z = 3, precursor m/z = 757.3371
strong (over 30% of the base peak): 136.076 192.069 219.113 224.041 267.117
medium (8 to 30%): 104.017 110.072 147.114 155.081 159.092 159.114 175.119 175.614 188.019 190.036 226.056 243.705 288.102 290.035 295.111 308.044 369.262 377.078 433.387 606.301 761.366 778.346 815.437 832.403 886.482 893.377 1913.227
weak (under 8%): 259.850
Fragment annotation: {"175.119": "y1", "606.301": "y6", "778.346": "y8", "893.377": "y9", "295.111": "b2", "267.117": "a2", "110.072": "immonium H", "136.076": "immonium Y"}
Best match: YMLVDGHGNFGSVDGDSAAAMR
Probability: 60%
Lower-ranked matches: something unlisted - 40%
Observed mass: 2268.989 Da

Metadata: Species sampled: Bacillus subtilis subsp. subtilis str. 168. Recorded for this sample: strain: 168. enzyme=trypsin. Note that the instrument was Q Exactive.